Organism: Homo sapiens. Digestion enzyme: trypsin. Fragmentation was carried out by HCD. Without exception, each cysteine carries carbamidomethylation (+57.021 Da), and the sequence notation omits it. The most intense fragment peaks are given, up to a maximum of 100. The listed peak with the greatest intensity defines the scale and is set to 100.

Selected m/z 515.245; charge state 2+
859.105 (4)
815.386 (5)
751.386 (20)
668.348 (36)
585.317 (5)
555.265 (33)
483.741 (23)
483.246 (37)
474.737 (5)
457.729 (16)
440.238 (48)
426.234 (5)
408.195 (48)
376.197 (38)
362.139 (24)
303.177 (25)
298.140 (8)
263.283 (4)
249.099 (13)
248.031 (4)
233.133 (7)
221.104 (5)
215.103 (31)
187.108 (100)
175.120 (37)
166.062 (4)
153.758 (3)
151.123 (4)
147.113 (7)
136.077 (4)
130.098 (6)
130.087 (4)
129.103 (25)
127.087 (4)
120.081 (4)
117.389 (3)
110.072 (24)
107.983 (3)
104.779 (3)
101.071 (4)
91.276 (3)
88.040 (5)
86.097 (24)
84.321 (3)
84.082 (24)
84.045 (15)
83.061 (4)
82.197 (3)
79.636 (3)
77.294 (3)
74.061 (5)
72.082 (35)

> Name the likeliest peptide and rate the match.
DVM[Oxidation]LDHQR
Match probability: 99%

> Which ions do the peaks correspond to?
175.120 → y1
303.177 → y2
440.238 → y3
555.265 → y4
668.348 → y5
815.386 → y6
408.195 → y6(2+)
457.729 → y7(2+)
215.103 → b2
362.139 → b3
751.386 → y6-CH4SO
376.197 → y6-CH4SO(2+)
298.140 → b3-CH4SO
88.040 → a1
187.108 → a2
483.246 → precursor-CH4SO(2+)
72.082 → Imm-V
84.045 → Imm-Q-NH3
86.097 → Imm-L/I
101.071 → Imm-Q
110.072 → Imm-H